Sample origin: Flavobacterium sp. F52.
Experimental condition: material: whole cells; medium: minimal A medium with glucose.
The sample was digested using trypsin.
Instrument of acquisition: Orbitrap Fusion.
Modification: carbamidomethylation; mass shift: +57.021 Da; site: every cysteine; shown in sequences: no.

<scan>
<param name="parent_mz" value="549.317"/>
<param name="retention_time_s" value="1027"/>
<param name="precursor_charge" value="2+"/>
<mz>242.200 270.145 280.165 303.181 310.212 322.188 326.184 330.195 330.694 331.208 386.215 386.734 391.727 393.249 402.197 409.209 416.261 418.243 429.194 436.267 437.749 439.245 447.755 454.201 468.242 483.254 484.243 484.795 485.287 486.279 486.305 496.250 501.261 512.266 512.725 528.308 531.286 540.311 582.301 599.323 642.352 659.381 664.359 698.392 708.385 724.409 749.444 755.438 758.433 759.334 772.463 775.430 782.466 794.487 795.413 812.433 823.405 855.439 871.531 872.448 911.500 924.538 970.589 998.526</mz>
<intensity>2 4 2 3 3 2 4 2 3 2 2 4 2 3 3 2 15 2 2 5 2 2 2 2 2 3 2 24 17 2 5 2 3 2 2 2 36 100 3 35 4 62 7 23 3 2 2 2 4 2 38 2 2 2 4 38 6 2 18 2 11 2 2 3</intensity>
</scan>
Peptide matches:
#1 EPVIKDIQR, 0.99
PTMs: none
Formula: C48H84N14O15
Intensity explained: 58%
Bond coverage: 7 of 8
From protein: Small ribosomal subunit protein uS8 (rpsH, A0A1G5J7I5)
Observed mass: 1096.619 Da
Annotated peaks:
| m/z | ion |
|---|---|
| 303.18 | y2 |
| 310.21 | PVI internal |
| 330.20 | y5 2+ |
| 386.73 | y6 2+ |
| 416.26 | y3 |
| 436.27 | y7 2+ |
| 484.80 | y8 2+ |
| 531.29 | y4 |
| 540.31 | precursor-H2O 2+ |
| 642.35 | y5-NH3 |
| 659.38 | y5 |
| 664.36 | b6-H2O |
| 755.44 | y6-NH3 |
| 772.46 | y6 |
| 871.53 | y7 |